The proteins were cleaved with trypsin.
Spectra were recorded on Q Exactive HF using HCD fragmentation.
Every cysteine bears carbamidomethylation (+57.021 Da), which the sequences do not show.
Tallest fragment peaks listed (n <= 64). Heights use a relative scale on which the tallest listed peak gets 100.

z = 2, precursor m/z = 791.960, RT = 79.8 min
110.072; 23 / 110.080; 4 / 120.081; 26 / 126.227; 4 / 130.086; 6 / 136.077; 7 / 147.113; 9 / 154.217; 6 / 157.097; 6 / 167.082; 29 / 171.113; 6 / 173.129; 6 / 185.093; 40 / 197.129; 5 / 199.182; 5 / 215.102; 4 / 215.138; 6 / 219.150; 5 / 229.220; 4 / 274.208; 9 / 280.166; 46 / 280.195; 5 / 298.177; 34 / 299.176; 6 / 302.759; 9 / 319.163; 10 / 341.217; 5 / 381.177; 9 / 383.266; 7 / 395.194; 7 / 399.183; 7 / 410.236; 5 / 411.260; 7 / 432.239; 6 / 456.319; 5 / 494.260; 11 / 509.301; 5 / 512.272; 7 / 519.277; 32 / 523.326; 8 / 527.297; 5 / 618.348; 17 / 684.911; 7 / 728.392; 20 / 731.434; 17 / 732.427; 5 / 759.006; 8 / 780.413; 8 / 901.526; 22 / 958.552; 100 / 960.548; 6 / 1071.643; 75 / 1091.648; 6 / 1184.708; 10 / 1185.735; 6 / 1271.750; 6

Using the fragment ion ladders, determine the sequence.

The precursor ion at m/z 791.960 carries charge 2+, so its neutral mass is 1581.905 Da.

With water plus a proton (19.018) as the starting point, the y ladder from the C-terminus reads:
y1 147.113: +128.095 = K
y3 319.163: +172.050 = a gap, perhaps D + G
y4 432.239: +113.076 = L/I
y5 519.277: +87.038 = S
y6 618.348: +99.071 = V
y7 731.434: +113.086 = L/I
y9 901.526: +170.092 = a gap, perhaps A + V, or G + L/I
y10 958.552: +57.026 = G
y11 1071.643: +113.091 = L/I
y12 1184.708: +113.065 = L/I
y13 1271.750: +87.042 = S
MH+ - last y ion: 311.16 = a gap (residues unknown)

b ladder, read from the N-terminal end, beginning with a proton (1.007):
b2 215.102: +214.095 = a gap, perhaps D + V
b4 399.183: +184.081 = a gap, perhaps P + S
b5 512.272: +113.089 = L/I

The complement of y 1271.750 lies 97.07 from b 215.102: P

Putting the steps together: <gap 214.095>PSLLG<gap 170.092>LVSL<gap 172.050>K. This is not a full sequence. I and L are not distinguished.

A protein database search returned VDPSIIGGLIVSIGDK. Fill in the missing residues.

- VD: calculated 214.095, observed 214.095
- GL: calculated 170.106, observed 170.092
- GD: calculated 172.048, observed 172.050
Whole peptide: calculated 1581.898 Da, measured 1581.905.

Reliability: very high, 99%
Matched peaks: 130.086 y1-NH3+, 147.113 y1+, 157.097 int. PS-CO, 167.082 int. PS-H2O, 171.113 int. IG, 185.093 int. PS, 215.102 b2+, 280.166 int. PSI-H2O, 298.177 int. PSI, 319.163 y3+, 341.217 int. IIGG, 381.177 b4-H2O+, 383.266 int. GLIV, 399.183 b4+, 411.260 int. PSII, 432.239 y4+, 494.260 b5-H2O+, 512.272 b5+, 519.277 y5+, 618.348 y6+, 684.911 y14++, 731.434 y7+, 901.526 y9+, 958.552 y10+, 1071.643 y11+, 1184.708 y12+, 1271.750 y13+